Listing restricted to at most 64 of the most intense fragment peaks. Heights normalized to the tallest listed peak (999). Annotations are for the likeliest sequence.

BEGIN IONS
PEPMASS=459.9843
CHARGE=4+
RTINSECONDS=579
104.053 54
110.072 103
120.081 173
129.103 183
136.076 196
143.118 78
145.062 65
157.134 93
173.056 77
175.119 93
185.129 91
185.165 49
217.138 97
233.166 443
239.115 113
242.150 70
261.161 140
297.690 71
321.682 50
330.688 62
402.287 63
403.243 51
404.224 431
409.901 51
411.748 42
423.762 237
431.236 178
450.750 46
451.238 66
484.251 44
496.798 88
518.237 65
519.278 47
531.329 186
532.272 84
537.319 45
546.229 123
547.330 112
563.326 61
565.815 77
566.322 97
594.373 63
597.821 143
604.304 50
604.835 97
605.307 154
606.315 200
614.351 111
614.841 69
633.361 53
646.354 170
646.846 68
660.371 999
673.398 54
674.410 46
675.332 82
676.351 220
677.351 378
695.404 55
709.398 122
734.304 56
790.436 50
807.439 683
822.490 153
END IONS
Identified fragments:
imm(M): 104.05
imm(H): 110.07
imm(Y): 136.08
y1: 175.12
b2: 239.12
y11+++: 431.24
y7++: 484.25
a5: 518.24
b5: 546.23
y4: 563.33
y10++: 597.82
y11-CH4SO++: 614.35
y11++: 646.35
Proposed sequence: THSGYPGGLKEM(ox)PYKR
Est. probability: 90%
Modified residues: oxidation on M12 | Formula: C81H125N23O24S | Calculated monoisotopic mass: 1835.8989 Da | Intensity explained: 17% | Backbone bonds with an ion: 6 of 15 | Protein: Large ribosomal subunit protein uL13 (rplM, A0A8S0XVB5) | Protein positions: 76-91 | Neutral mass: 1835.908 Da

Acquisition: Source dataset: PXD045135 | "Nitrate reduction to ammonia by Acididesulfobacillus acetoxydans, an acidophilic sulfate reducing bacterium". Sample from Acididesulfobacillus acetoxydans. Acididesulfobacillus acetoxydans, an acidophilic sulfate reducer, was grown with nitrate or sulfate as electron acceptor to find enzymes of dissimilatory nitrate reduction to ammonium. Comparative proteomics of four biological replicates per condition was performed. The sample: strain: DSM 29876; material: cells; medium: anoxic basal medium with glycerol and yeast extract; time: mid-exponential phase; treatment: sulfate as electron acceptor (20 mM sulfate). Proteins were proteolysed with trypsin. Fragmentation by HCD; spectra measured on Orbitrap Exploris 480.